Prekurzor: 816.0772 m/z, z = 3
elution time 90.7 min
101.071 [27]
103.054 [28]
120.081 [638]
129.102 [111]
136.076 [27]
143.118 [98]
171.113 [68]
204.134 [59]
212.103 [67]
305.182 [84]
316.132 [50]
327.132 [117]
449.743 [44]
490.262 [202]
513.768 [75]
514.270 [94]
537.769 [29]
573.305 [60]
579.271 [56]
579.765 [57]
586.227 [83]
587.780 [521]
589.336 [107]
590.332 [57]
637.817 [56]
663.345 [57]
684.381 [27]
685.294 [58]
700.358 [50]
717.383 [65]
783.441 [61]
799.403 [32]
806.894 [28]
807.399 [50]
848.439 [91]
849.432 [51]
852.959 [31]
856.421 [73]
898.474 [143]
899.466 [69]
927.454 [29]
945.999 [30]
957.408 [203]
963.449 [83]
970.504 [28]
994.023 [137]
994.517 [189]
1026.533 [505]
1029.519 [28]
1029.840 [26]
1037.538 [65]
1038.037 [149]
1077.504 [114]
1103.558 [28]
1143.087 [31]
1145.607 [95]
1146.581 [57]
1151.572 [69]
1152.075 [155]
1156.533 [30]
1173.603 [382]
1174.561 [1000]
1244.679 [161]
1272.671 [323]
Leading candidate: AVGASRAAVDAGFVPNDMQVGQTGK
Confidence: 99%
Modified residues: none
Molecular formula: C103H168N32O35S
Precursor error: +1.1 ppm
Explained intensity: 75%
Bond coverage: 15 of 24
Source protein: Electron transfer flavoprotein subunit alpha, mitochondrial (ETFA, P13804)
Taxon: Homo sapiens
Fragment annotation: imm(Q) 101.071, imm(F) 120.081, y1-H2O 129.102, a2 143.118, b2 171.113, y2 204.134, int(PN) 212.103, y3 305.182, int(PND) 327.132, b10++ 449.743, y5 490.262, b12++ 513.768, b12++ isotope 514.270, y11-NH3++ 579.271, int(PNDMQ) 586.227, y11++ 587.780, y6 589.336, b8 684.381, int(PNDMQV) 685.294, y7-NH3 700.358, y7 717.383, b9 783.441, y8 848.439, b18-H2O++ 856.421, b10 898.474, y9 963.449, b12 1026.533, y10 1077.504, a13 1145.607, y11-H2O 1156.533, b13 1173.603, y11 1174.561, a14 1244.679, b14 1272.671

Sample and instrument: Organism(s): Homo sapiens. Sample details: method: Q Exactive, LC-MS/MS. Frag. method: HCD.